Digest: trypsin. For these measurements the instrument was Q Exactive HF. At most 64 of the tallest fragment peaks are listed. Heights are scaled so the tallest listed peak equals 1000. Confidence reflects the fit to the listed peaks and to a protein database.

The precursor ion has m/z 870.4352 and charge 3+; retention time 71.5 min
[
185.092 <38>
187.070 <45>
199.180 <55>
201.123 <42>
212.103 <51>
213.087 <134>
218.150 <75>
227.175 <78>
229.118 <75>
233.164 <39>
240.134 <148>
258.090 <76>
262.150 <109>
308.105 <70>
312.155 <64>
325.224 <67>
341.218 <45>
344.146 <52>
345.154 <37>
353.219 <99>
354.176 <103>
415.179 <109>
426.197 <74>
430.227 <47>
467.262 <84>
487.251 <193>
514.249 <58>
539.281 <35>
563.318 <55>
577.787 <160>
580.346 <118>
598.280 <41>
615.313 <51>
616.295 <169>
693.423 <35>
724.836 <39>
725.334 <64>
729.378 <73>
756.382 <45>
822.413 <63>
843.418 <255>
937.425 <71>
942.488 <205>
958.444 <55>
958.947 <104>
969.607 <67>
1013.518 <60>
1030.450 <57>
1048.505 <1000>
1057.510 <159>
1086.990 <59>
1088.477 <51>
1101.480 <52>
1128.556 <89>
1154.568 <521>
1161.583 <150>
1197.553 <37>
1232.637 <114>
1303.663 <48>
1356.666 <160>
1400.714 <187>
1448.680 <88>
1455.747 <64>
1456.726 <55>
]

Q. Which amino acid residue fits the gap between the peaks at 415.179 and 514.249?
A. Observed 99.070, residue mass 99.068, matched to valine (V).

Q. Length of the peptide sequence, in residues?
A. Residue count: 25.

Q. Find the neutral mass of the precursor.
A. 2608.284 Da, calculated as (m/z − 1.00728) × 3.

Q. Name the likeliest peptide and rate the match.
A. ADLDVSGQKVDIDVPDVNIEGPDAK [0.99]

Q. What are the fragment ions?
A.
- 218.15: y2
- 430.23: y4
- 487.25: y5
- 616.30: y6
- 729.38: y7
- 843.42: y8
- 942.49: y9
- 1057.51: y10
- 1154.57: y11
- 577.79: y11^2
- 187.07: b2
- 415.18: b4
- 514.25: b5
- 1013.52: b10
- 1128.56: b11
- 1356.67: b13
- 1455.75: b14
- 201.12: y2-NH3
- 598.28: y6-H2O
- 312.16: int(DVP)
- 344.15: int(DLD)
- 426.20: int(PDVN)
- 539.28: int(PDVNI)
Likely co-fragmented peptide: ILNPAAIPEGQFIDSR/2 at m/z 870.97, with b2 227.18, y2 262.15, b3 341.22, b6 580.35, y7 822.41, y9 1048.51, y10 1161.58, y12 1303.66, y13 1400.71